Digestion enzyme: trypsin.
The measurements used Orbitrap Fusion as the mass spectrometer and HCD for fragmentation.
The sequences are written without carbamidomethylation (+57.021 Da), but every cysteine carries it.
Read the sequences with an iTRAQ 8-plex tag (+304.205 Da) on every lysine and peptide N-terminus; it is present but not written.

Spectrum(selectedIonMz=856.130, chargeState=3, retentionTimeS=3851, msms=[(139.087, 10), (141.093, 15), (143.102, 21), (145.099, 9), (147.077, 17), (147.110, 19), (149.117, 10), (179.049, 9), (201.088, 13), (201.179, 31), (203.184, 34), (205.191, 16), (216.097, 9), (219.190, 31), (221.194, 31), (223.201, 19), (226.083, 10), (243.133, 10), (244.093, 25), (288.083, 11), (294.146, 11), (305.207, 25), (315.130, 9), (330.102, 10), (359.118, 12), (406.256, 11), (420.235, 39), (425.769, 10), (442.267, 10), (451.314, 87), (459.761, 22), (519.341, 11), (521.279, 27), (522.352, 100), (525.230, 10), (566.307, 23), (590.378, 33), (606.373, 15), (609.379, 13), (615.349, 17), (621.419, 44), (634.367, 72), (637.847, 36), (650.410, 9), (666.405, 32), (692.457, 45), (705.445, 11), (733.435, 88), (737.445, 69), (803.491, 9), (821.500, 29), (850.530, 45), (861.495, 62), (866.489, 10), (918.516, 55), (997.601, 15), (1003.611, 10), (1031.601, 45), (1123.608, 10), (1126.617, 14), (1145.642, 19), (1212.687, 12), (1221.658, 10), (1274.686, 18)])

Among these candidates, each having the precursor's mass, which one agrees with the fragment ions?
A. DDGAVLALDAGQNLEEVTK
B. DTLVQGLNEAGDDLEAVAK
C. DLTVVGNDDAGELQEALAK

B (DTLVQGLNEAGDDLEAVAK).

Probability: 99%
Peak annotations:
m/z 201.088: EA internal
m/z 216.097: NE-CO internal
m/z 226.083: NE-H2O internal
m/z 243.133: LE internal
m/z 244.093: NE internal
m/z 288.083: GDD internal
m/z 315.130: NEA internal
m/z 359.118: AGDD internal
m/z 420.235: b1
m/z 442.267: TLVQ internal
m/z 451.314: y1
m/z 521.279: b2
m/z 522.352: y2
m/z 606.373: a3
m/z 621.419: y3
m/z 634.367: b3
m/z 637.847: y10-H2O++
m/z 692.457: y4
m/z 705.445: a4
m/z 733.435: b4
m/z 803.491: y5-H2O
m/z 821.500: y5
m/z 861.495: b5
m/z 918.516: b6
m/z 1031.601: b7
m/z 1145.642: b8
m/z 1221.658: y9
m/z 1274.686: b9